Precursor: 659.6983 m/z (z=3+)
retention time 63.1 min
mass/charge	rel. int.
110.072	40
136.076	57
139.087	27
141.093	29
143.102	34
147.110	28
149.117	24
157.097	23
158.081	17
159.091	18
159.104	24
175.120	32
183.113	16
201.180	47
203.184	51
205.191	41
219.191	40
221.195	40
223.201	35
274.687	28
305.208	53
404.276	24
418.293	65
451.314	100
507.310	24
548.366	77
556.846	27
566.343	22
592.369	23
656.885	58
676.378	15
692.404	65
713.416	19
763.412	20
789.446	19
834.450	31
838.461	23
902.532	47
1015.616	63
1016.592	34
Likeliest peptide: [iTRAQ8plex]-LEESAVTVMFDK[iTRAQ8plex] - 99%
Modified residues: an iTRAQ 8-plex tag on the N-terminus and an iTRAQ 8-plex tag on K12; Formula: C74[13C]14H145N19[15N]2O27S; Calculated monoisotopic mass: 1976.0750 Da; Share of listed intensity explained: 19%; Cleavages seen: 7 of 11; Precursor neutral mass: 1976.073 Da
Labelled peaks: 418.293 b1, 451.314 y1, 566.343 y2, 676.378 b3, 713.416 y3, 763.412 b4, 834.450 b5

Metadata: Sample from Sus scrofa domesticus. Sample conditions: run type: fraction series; strain: Duroc x Landrace x Large White crossbred; material: longissimus dorsi skeletal muscle; multiplexed diets: control (1.31% lysine), lysine deficiency (0.83% lysine), lysine rescue, pooled reference; fraction: 12. The sample was digested using trypsin. Run on Orbitrap Fusion, fragmented with HCD.